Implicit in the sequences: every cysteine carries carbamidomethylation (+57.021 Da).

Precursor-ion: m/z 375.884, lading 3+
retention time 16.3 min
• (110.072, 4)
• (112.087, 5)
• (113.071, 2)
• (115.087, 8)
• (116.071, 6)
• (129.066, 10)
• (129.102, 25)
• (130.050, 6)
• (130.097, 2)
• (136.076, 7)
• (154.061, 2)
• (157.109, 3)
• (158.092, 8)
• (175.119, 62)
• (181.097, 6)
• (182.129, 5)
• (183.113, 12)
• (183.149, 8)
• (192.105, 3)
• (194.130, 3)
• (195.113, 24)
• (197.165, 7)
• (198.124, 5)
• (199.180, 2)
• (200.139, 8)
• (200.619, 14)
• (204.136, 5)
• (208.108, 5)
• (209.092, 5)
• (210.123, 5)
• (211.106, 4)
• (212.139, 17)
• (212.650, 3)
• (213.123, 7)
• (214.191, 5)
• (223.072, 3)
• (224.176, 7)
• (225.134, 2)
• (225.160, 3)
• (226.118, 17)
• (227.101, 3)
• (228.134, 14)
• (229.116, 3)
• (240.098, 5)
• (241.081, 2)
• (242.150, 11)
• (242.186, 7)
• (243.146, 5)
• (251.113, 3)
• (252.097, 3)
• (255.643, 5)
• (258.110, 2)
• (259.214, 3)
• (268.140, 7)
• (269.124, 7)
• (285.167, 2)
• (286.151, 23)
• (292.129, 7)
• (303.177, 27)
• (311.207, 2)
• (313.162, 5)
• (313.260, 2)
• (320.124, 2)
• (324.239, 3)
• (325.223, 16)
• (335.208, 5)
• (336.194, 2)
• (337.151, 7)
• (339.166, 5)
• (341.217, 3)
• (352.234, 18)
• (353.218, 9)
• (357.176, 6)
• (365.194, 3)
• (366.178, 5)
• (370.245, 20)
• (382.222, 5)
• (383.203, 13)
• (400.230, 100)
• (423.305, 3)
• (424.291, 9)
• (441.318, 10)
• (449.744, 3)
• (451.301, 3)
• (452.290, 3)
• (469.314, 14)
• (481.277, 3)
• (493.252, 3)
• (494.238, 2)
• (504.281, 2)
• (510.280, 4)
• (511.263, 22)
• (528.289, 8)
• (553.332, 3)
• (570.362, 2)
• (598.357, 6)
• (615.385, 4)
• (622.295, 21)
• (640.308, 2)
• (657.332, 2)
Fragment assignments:
ion	m/z
y1	175.119
y2	303.177
y3	400.230
y3++	200.619
y4	528.289
y5	657.332
b2	242.186
b3	370.245
b4	469.314
b5	598.357
y1-H2O	157.109
y1-NH3	158.092
y2-H2O	285.167
y2-NH3	286.151
y3-H2O	382.222
y3-NH3	383.203
y3-NH3++	192.105
y4-H2O	510.280
y4-NH3	511.263
y5-NH3	640.308
b2-H2O	224.176
b2-NH3	225.160
b3-H2O	352.234
b3-NH3	353.218
b4-H2O	451.301
b4-NH3	452.290
a2	214.191
a4	441.318
a5	570.362
internal QP-CO	198.124
internal QV-CO	200.139
internal VE-H2O	211.106
internal QP	226.118
internal QV	228.134
internal VE	229.116
internal EQ-H2O	240.098
internal IQ	242.150
internal EQ	258.110
internal QVE-H2O	339.166
internal IQV	341.217
internal QVE	357.176
immonium R-NH3	112.087
Ranking:
* KIQVEQPQR (0.99)
PTMs: none
Formula: C48H84N16O15
Calculated monoisotopic mass: 1124.6302 Da
Explained intensity: 59%
Bond coverage: 7 of 8
Neutral mass: 1124.630 Da
Order not fixed by the main ion series: K1-I2

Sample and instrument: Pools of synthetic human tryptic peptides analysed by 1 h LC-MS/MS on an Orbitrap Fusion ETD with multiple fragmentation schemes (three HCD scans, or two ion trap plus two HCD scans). Sample conditions: run type: standard. The fragmentation method was HCD. The sample consists of synthetic peptides.